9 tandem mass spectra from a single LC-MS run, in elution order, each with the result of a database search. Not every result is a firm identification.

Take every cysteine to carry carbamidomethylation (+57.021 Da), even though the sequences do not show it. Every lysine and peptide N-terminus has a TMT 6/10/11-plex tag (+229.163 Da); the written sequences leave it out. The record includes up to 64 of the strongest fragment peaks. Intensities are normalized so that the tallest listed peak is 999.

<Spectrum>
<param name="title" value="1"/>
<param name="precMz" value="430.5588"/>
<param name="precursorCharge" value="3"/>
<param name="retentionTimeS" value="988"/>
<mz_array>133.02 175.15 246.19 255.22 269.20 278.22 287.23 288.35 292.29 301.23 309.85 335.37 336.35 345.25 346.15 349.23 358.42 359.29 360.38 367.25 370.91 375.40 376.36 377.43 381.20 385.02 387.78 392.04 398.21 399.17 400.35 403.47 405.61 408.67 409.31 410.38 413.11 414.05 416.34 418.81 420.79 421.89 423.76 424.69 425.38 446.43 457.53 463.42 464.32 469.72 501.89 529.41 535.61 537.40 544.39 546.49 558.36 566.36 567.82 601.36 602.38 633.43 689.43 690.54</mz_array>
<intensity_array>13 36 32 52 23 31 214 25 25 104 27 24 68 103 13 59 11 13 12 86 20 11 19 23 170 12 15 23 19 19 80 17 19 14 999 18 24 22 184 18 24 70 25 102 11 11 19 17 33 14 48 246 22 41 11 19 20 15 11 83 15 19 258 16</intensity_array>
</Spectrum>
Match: M[Oxidation]SHCIQIR, 0.99
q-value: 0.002
Protein match: Pregnancy zone protein (Pzp, Q61838)
Residues: 830-837
Protein's organism: Mus musculus
Fragment annotation:
| m/z | ion |
|---|---|
| 175.15 | y1 |
| 416.34 | y3 |
| 529.41 | y4 |
| 689.43 | y5 |
| 345.25 | y5++ |
| 464.32 | b2 |
| 601.36 | b3 |
| 301.23 | b3++ |
| 381.20 | b4++ |
| 501.89 | b6++ |
| 349.23 | a1 |
| 424.69 | precursor-H2O+++ |
| 602.38 | b3 isotope |
| 690.54 | y5 isotope |

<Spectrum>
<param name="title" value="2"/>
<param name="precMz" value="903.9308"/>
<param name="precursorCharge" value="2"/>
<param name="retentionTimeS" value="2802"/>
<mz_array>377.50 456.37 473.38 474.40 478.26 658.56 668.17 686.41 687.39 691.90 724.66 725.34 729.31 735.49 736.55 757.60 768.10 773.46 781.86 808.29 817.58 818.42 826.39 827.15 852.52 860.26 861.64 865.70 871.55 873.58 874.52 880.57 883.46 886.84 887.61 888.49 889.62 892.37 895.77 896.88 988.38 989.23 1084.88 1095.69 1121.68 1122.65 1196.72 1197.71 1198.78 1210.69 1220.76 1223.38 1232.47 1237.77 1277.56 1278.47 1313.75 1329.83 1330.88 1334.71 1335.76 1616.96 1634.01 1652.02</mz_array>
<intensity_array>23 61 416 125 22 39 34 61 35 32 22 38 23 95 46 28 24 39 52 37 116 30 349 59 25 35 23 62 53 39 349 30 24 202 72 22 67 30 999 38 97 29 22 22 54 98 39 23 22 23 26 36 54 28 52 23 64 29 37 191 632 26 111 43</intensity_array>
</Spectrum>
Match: not identified

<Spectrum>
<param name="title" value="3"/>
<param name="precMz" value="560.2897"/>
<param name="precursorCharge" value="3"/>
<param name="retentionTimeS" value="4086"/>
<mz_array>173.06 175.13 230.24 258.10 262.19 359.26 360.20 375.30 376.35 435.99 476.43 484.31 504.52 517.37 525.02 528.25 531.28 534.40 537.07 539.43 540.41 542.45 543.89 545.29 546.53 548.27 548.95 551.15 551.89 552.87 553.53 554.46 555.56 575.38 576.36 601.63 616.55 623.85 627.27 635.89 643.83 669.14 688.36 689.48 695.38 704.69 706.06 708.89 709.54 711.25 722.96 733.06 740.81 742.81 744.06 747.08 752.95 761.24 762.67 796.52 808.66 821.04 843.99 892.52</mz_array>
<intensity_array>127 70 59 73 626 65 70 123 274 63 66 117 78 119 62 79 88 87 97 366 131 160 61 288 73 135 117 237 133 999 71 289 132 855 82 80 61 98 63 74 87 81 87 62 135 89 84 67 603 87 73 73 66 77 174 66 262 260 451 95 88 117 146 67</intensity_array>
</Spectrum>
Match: ETDLLQHLSESR plus a sodium ion in place of a proton (+21.982 Da), site not determined, 0.40 / FPGLSGNADDTLSR, 0.05
Fragment annotation for the leading candidate:
| m/z | ion |
|---|---|
| 175.13 | y1 |
| 262.19 | y2 |
| 552.87 | y9++ |
| 359.26 | b1 |
| 575.38 | b3 |
| 688.36 | b4 |
| 709.54 | b10++ |
| 752.95 | b11++ |
| 744.06 | b11-H2O++ |
| 554.46 | precursor-H2O+++ |
| 576.36 | b3 isotope |

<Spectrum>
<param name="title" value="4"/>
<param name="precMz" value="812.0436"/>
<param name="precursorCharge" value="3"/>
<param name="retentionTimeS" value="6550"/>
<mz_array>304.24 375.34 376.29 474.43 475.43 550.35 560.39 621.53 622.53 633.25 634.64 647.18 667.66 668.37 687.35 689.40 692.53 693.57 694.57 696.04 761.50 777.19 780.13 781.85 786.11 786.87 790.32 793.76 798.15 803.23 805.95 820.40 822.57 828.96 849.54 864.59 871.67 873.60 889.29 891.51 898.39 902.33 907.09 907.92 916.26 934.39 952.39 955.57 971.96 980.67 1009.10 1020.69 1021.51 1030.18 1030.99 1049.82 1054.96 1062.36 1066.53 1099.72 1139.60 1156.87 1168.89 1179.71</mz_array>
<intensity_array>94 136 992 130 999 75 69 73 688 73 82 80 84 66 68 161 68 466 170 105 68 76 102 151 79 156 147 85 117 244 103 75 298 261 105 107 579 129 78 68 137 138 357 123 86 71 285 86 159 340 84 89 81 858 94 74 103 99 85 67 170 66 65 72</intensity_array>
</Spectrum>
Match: none found

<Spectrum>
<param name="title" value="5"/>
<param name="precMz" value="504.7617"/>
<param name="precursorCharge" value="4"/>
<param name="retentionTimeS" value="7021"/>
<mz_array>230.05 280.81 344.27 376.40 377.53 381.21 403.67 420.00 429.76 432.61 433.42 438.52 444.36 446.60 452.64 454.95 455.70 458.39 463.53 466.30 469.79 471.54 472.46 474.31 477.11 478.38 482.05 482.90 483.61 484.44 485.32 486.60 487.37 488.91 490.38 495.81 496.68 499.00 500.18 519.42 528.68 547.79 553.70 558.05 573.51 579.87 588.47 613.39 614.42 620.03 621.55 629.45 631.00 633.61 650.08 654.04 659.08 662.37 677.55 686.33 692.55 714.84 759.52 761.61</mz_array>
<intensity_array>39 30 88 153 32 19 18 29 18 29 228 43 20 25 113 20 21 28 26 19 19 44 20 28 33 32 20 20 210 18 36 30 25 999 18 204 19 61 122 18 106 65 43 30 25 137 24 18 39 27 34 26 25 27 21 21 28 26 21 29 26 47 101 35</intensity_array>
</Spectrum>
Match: NPFGNVGLLM[Oxidation]GEAGK + a calcium ion in place of two protons (+37.947 Da) (site open), 0.90
Protein match: Very long-chain specific acyl-CoA dehydrogenase, mitochondrial (Acadvl, P50544)
Residues: 494-508
Protein's organism: Mus musculus
Fragment annotation:
| m/z | ion |
|---|---|
| 376.40 | y1 |
| 433.42 | y2 |
| 579.87 | y9++ |
| 344.27 | b1 |
| 588.47 | b3 |
| 759.52 | b5 |
| 377.53 | y1 isotope |

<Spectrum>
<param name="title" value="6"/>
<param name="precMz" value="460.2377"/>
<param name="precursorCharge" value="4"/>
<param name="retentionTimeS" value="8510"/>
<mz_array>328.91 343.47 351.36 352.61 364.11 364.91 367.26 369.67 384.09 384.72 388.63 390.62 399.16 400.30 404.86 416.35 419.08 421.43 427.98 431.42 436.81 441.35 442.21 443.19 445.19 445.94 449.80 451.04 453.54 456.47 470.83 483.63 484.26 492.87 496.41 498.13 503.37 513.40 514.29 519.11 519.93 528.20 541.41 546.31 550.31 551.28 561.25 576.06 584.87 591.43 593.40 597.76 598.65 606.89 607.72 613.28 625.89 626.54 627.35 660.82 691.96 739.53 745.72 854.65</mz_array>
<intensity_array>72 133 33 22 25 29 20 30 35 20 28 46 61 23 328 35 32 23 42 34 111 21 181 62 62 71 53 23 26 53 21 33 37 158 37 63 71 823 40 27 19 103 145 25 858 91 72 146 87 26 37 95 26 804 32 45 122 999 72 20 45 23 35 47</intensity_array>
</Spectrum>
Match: LLGILDVENTPCAR with a calcium ion in place of two protons (+37.947 Da); the site is not settled, 0.90
Protein match: Cytochrome c oxidase assembly protein COX20, mitochondrial (Cox20, Q9D7J4)
Residues: 17-30
Protein's organism: Mus musculus
Fragment annotation:
| m/z | ion |
|---|---|
| 503.37 | y4 |
| 492.87 | y8++ |
| 550.31 | y9++ |
| 606.89 | y10++ |
| 343.47 | b1 |
| 456.47 | b2 |
| 513.40 | b3 |
| 626.54 | b4 |
| 854.65 | b6 |
| 541.41 | y9-H2O++ |
| 597.76 | y10-H2O++ |
| 514.29 | b3 isotope |
| 627.35 | b4 isotope |

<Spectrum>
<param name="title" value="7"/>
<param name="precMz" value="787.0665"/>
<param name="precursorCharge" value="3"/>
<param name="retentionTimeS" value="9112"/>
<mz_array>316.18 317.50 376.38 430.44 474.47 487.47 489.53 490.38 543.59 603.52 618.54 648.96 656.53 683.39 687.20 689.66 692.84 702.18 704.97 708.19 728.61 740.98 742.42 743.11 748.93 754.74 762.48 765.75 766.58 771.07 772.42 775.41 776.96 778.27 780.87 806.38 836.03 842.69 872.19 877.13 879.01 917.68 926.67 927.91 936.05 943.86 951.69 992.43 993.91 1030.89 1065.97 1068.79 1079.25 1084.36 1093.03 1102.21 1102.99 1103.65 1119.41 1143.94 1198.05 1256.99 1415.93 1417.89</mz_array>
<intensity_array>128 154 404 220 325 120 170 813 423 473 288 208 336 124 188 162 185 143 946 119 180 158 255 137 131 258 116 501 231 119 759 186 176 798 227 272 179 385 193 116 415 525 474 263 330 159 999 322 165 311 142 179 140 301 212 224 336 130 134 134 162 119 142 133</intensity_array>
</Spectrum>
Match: not identified

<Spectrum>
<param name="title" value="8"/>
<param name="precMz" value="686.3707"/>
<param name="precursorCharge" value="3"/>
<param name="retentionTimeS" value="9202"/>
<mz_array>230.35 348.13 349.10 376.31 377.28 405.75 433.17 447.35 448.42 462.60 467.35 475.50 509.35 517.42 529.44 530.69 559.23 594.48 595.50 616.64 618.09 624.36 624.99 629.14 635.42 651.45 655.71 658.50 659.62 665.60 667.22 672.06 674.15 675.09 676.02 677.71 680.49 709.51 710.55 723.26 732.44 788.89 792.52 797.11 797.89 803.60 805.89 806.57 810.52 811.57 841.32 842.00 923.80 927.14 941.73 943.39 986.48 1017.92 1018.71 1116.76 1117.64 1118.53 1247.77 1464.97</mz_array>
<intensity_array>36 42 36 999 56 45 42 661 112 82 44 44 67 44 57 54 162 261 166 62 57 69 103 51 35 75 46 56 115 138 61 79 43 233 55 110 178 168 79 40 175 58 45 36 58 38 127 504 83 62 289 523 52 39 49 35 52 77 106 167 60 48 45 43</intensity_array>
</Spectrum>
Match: SLVEPDFVMTDFAK, 0.99
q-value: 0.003
Protein match: Ubiquitin-like modifier-activating enzyme 1 (Uba1, Q02053)
Residues: 309-322
Protein's organism: Mus musculus
Fragment annotation:
| m/z | ion |
|---|---|
| 376.31 | y1 |
| 447.35 | y2 |
| 594.48 | y3 |
| 709.51 | y4 |
| 810.52 | y5 |
| 941.73 | y6 |
| 529.44 | b3 |
| 658.50 | b4 |
| 509.35 | b7++ |
| 1116.76 | b8 |
| 559.23 | b8++ |
| 1247.77 | b9 |
| 624.36 | b9++ |
| 675.09 | b10++ |
| 732.44 | b11++ |
| 841.32 | b13++ |
| 792.52 | y5-H2O |
| 797.11 | b12-H2O++ |
| 805.89 | b12++ or y12-H2O++ |
| 680.49 | precursor-H2O+++ |
| 377.28 | y1 isotope |
| 448.42 | y2 isotope |
| 710.55 | y4 isotope |
| 1117.64 | b8 isotope |

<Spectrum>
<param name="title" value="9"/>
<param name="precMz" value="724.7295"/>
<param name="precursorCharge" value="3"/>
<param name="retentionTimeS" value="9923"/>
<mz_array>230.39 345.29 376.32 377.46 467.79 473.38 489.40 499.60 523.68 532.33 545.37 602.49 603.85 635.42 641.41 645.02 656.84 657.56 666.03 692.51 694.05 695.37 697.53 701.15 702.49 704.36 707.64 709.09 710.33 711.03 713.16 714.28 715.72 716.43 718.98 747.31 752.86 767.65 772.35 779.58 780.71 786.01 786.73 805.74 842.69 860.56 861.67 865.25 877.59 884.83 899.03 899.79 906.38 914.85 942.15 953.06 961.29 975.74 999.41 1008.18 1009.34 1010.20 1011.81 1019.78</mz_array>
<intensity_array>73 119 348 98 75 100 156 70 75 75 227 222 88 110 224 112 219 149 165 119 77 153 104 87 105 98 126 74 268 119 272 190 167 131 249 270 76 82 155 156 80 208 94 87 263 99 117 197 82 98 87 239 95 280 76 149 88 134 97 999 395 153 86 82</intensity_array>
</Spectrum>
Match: DVTFSPATIEEELIK plus a sodium ion in place of a proton (+21.982 Da), site not determined, 0.90
Protein match: Mesencephalic astrocyte-derived neurotrophic factor (Manf, Q9CXI5)
Residues: 45-59
Protein's organism: Mus musculus
Fragment annotation:
| m/z | ion |
|---|---|
| 376.32 | y1 |
| 489.40 | y2 |
| 602.49 | y3 |
| 697.53 | y10++ |
| 865.25 | y13++ |
| 914.85 | y14++ |
| 345.29 | b1 |
| 545.37 | b3 |
| 692.51 | b4 |
| 710.33 | b11++ |
| 786.01 | b12++ |
| 842.69 | b13++ |
| 899.03 | b14++ |
| 718.98 | precursor-H2O+++ |
| 377.46 | y1 isotope |

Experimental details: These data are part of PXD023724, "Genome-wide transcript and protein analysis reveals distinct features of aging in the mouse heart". The material is from Mus musculus. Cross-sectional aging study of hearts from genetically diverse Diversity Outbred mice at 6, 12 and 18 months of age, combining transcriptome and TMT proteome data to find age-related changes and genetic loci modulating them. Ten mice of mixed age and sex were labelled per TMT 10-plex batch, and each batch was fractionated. Whole hearts lysed in SDS buffer, reduced/alkylated, methanol/chloroform precipitated, Lys-C/trypsin digested, TMT 10-plex labelled, basic reversed-phase fractionated into 24 fractions, LC-MS/MS on Orbitrap Fusion. Sample conditions: strain: Diversity Outbred; material: heart; mixed in run: 10 mice of ages 6, 12 and 18 months, both sexes. enzyme=trypsin. Which instrument and fragmentation? Orbitrap Fusion and CID. Fragment masses are of low resolution, good to about 0.5 m/z.